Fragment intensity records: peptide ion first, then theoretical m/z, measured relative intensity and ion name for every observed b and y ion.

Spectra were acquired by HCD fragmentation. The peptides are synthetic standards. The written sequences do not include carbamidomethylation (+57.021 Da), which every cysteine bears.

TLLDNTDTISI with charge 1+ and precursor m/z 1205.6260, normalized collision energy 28
- 215.139;460 (b2)
- 219.134;40 (y2)
- 328.223;240 (b3)
- 332.218;20 (y3)
- 443.250;360 (b4)
- 557.293;400 (b5)
- 649.340;60 (y6)
- 658.341;539 (b6)
- 763.383;20 (y7)
- 773.368;859 (b7)
- 874.415;999 (b8)
- 878.410;20 (y8)
- 987.499;420 (b9)
- 991.494;40 (y9)
- 1074.531;160 (b10)

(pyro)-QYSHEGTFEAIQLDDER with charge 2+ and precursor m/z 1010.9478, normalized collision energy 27
- 175.119;200 (y1)
- 304.162;859 (y2)
- 419.188;390 (y3)
- 499.194;629 (b4)
- 534.215;250 (y4)
- 628.236;999 (b5)
- 647.299;290 (y5)
- 685.258;250 (b6)
- 775.358;609 (y6)
- 786.305;250 (b7)
- 830.384;370 (y14 2+)
- 873.900;220 (y15 2+)
- 888.442;390 (y7)
- 933.374;150 (b8)
- 959.479;460 (y8)
- 1062.416;370 (b9)
- 1088.522;490 (y9)
- 1133.453;390 (b10)
- 1235.590;480 (y10)
- 1246.537;460 (b11)
- 1336.638;200 (y11)
- 1374.596;170 (b12)
- 1393.659;969 (y12)
- 1487.680;80 (b13)
- 1522.702;420 (y13)
- 1602.707;120 (b14)
- 1717.734;190 (b15)
- 1846.777;70 (b16)

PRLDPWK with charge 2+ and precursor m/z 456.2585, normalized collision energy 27
- 147.113;130 (y1)
- 254.161;20 (b2)
- 290.166;10 (b5 2+)
- 333.192;70 (y2)
- 383.206;20 (b6 2+)
- 430.245;609 (y3)
- 482.272;999 (b4)
- 579.325;70 (b5)
- 765.404;140 (b6)

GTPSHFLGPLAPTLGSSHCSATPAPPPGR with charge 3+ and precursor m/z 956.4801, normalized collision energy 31
- 175.119;100 (y1)
- 329.193;110 (y3)
- 426.246;240 (y4)
- 480.220;170 (b5)
- 523.299;999 (y5)
- 594.336;60 (y6)
- 624.301;130 (y12 2+)
- 627.289;300 (b6)
- 691.389;909 (y7)
- 739.844;100 (y15 2+)
- 740.373;270 (b7)
- 792.436;270 (y8)
- 796.386;70 (y16 2+)
- 797.394;190 (b8)
- 846.910;50 (y17 2+)
- 863.473;160 (y9)
- 895.436;649 (y18 2+)
- 930.955;230 (y19 2+)
- 950.505;539 (y10)
- 1007.531;50 (b10)
- 1036.023;260 (y21 2+)
- 1064.534;400 (y22 2+)
- 1078.568;200 (b11)
- 1089.026;50 (b22 2+)
- 1110.536;420 (y11)
- 1121.076;220 (y23 2+)
- 1194.610;130 (y24 2+)
- 1247.595;160 (y12)
- 1263.140;40 (y25 2+)
- 1306.656;40 (y26 2+)
- 1334.627;100 (y13)
- 1421.659;100 (y14)
- 1478.681;270 (y15)
- 1591.765;60 (y16)
- 1789.865;350 (y18)
- 1860.902;40 (y19)

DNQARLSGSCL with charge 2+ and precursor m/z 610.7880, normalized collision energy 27
- 132.102;200 (y1)
- 230.077;240 (b2)
- 292.133;999 (y2)
- 293.141;80 (b5 2+)
- 358.136;190 (b3)
- 379.165;140 (y3)
- 393.199;20 (b7 2+)
- 421.709;80 (b8 2+)
- 429.173;100 (b4)
- 436.186;170 (y4)
- 465.225;190 (b9 2+)
- 496.253;80 (y9 2+)
- 523.218;200 (y5)
- 545.241;160 (b10 2+)
- 553.275;50 (y10 2+)
- 585.274;280 (b5)
- 636.302;110 (y6)
- 698.358;380 (b6)
- 785.390;579 (b7)
- 792.403;290 (y7)
- 842.411;370 (b8)
- 863.440;450 (y8)
- 929.444;939 (b9)
- 991.499;210 (y9)
- 1089.474;290 (b10)

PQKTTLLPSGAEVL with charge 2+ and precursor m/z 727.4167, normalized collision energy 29
- 132.102;100 (y1)
- 226.119;200 (b2)
- 231.170;250 (y2)
- 354.214;180 (b3)
- 360.213;20 (y3)
- 455.261;60 (b4)
- 512.295;60 (b10 2+)
- 547.814;170 (b11 2+)
- 556.309;100 (b5)
- 575.304;20 (y6)
- 612.335;639 (b12 2+)
- 661.869;160 (b13 2+)
- 669.393;280 (b6)
- 672.356;759 (y7)
- 782.477;999 (b7)
- 785.440;130 (y8)
- 879.530;40 (b8)
- 966.562;40 (b9)
- 999.572;20 (y10)
- 1023.583;20 (b10)
- 1094.620;80 (b11)
- 1223.663;200 (b12)
- 1228.715;30 (y12)

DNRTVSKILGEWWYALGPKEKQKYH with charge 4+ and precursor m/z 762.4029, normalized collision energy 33
- 156.077;999 (y1)
- 230.077;30 (b2)
- 319.140;150 (y2)
- 386.178;20 (b3)
- 401.214;50 (b7 2+)
- 447.235;40 (y3)
- 457.756;240 (b8 2+)
- 487.226;40 (b4)
- 514.298;120 (b9 2+)
- 529.293;40 (y8 2+)
- 557.804;60 (y9 2+)
- 586.294;140 (b5)
- 607.330;20 (b11 2+)
- 614.346;40 (y10 2+)
- 649.864;40 (y11 2+)
- 673.326;160 (b6)
- 700.370;20 (b12 2+)
- 703.389;30 (y5)
- 731.396;100 (y12 2+)
- 793.410;20 (b13 2+)
- 801.421;230 (b7)
- 824.436;160 (y13 2+)
- 832.431;20 (y6)
- 910.460;30 (b15 2+)
- 914.505;40 (b8)
- 917.475;50 (y14 2+)
- 960.526;30 (y7)
- 1010.507;170 (y16 2+)
- 1057.579;30 (y8)
- 1067.049;100 (y17 2+)
- 1114.600;70 (y9)
- 1213.654;20 (b11)
- 1227.684;30 (y10)
- 1298.722;20 (y11)

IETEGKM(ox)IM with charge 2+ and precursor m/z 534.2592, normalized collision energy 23
- 150.058;220 (y1)
- 243.134;719 (b2)
- 263.142;70 (y2)
- 344.182;80 (b3)
- 403.192;80 (b7 2+)
- 410.178;20 (y3)
- 413.196;160 (y7 2+)
- 459.734;140 (b8 2+)
- 473.224;40 (b4)
- 477.717;30 (y8 2+)
- 595.294;190 (y5)
- 658.341;80 (b6)
- 724.337;120 (y6)
- 805.376;200 (b7)
- 825.384;999 (y7)
- 918.460;240 (b8)
- 954.427;140 (y8)

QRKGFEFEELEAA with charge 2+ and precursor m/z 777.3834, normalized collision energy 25
- 161.092;140 (y2)
- 285.167;90 (b2)
- 290.135;70 (y3)
- 403.219;70 (y4)
- 413.262;30 (b3)
- 511.756;30 (b8 2+)
- 576.278;210 (b9 2+)
- 617.352;40 (b5)
- 632.820;350 (b10 2+)
- 697.341;999 (b11 2+)
- 732.859;769 (b12 2+)
- 746.394;110 (b6)
- 893.463;40 (b7)
- 1022.505;110 (b8)
- 1151.548;90 (b9)
- 1264.632;110 (b10)
- 1393.675;70 (b11)

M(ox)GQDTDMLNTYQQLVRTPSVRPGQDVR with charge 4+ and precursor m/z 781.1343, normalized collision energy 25
- 205.064;166 (b2)
- 274.187;999 (y2)
- 333.123;222 (b3)
- 448.150;166 (b4)
- 549.197;55 (b5)
- 664.224;55 (b6)
- 667.033;55 (y17 3+)
- 700.715;111 (y18 3+)
- 738.729;444 (y19 3+)
- 776.424;444 (y20 3+)
- 820.104;333 (y21 3+)
- 858.447;389 (y22 3+)
- 892.129;333 (y23 3+)
- 930.471;666 (y24 3+)
- 950.117;166 (b25 3+)
- 973.158;166 (y25 3+)
- 992.165;111 (y26 3+)

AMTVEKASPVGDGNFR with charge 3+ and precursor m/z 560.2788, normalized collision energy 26
- 175.119;20 (y1)
- 203.085;180 (b2)
- 304.133;90 (b3)
- 322.187;10 (y2)
- 403.201;10 (b4)
- 409.707;20 (b8 2+)
- 431.214;220 (y8 2+)
- 436.230;10 (y3)
- 458.234;60 (b9 2+)
- 474.730;20 (y9 2+)
- 493.252;170 (y4)
- 532.244;10 (b5)
- 574.296;90 (y11 2+)
- 608.279;100 (y5)
- 638.818;270 (y12 2+)
- 665.300;699 (y6)
- 688.352;240 (y13 2+)
- 731.376;30 (b7)
- 738.876;999 (y14 2+)
- 764.369;90 (y7)
- 804.396;30 (y15 2+)
- 818.408;130 (b8)
- 861.421;160 (y8)
- 948.453;90 (y9)
- 1014.529;10 (b10)
- 1019.490;70 (y10)

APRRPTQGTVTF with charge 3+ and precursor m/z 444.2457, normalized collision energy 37
- 166.086;999 (y1)
- 169.097;10 (b2)
- 241.153;10 (b4 2+)
- 267.134;220 (y2)
- 325.198;30 (b3)
- 340.204;40 (b6 2+)
- 404.233;60 (b7 2+)
- 432.744;150 (b8 2+)
- 481.299;50 (b4)
- 483.267;839 (b9 2+)
- 532.802;260 (b10 2+)
- 583.325;90 (b11 2+)
- 965.528;30 (b9)

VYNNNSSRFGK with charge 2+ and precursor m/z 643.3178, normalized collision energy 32
- 147.113;60 (y1)
- 204.134;120 (y2)
- 263.139;260 (b2)
- 351.203;80 (y3)
- 377.182;60 (b3)
- 455.230;80 (y8 2+)
- 507.304;60 (y4)
- 512.252;340 (y9 2+)
- 593.784;370 (y10 2+)
- 594.336;100 (y5)
- 681.368;370 (y6)
- 795.411;340 (y7)
- 909.454;430 (y8)
- 935.433;60 (b8)
- 1023.497;999 (y9)
- 1186.560;140 (y10)

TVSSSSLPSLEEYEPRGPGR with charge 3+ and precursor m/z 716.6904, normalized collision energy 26
- 201.123;214 (b2)
- 288.155;41 (b3)
- 462.219;10 (b5)
- 639.369;31 (y6)
- 651.826;10 (y11 2+)
- 695.341;20 (y12 2+)
- 743.868;652 (y13 2+)
- 800.410;102 (y14 2+)
- 843.926;163 (y15 2+)
- 887.442;163 (y16 2+)
- 930.958;143 (y17 2+)
- 931.474;153 (y8)
- 974.474;999 (y18 2+)